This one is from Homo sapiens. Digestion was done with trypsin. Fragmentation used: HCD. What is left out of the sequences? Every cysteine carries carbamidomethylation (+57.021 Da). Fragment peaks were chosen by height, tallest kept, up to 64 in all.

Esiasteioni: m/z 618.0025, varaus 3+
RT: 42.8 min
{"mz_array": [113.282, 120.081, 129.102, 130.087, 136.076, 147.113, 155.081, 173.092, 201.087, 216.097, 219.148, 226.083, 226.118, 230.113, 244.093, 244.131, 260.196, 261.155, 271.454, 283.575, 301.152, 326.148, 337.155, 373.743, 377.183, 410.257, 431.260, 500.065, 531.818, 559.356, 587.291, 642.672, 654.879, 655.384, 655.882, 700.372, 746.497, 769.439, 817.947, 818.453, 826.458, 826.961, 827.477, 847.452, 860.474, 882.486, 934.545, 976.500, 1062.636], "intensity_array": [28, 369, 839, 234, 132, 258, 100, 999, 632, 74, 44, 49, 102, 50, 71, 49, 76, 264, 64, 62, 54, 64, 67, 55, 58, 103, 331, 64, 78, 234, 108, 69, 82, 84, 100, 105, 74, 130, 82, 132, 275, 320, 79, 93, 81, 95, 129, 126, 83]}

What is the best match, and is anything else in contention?
AENTQFVKDFLKGNIK - 99%

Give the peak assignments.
[(120.081, "immonium F"), (129.102, "y1-H2O"), (130.087, "y1-NH3"), (147.113, "y1"), (173.092, "a2"), (201.087, "b2"), (216.097, "NT internal"), (226.083, "EN-H2O internal"), (230.113, "TQ internal"), (244.093, "EN internal"), (244.131, "KD internal"), (260.196, "y2"), (377.183, "TQF internal"), (410.257, "y7++"), (431.260, "y4"), (531.818, "y9++"), (559.356, "y5"), (654.879, "y11++"), (655.384, "y11++ isotope"), (655.882, "y11++ 2nd isotope"), (769.439, "y13++"), (817.947, "y14-NH3++"), (818.453, "y14-NH3++ isotope"), (826.458, "y14++"), (826.961, "y14++ isotope"), (934.545, "y8"), (1062.636, "y9")]

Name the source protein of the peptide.
Heme oxygenase 2 (HMOX2, P30519), residues 48 to 63.

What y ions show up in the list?
y1, y2, y4, y5, y7, y8, y9, y11, y13 and y14.

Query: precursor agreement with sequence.
The expected m/z is 618.0036, making the error -1.8 ppm.

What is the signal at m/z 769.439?
At m/z 769.439 the ion is y13++, which denotes the last 13 residues (TQFVKDFLKGNIK), charge 2+.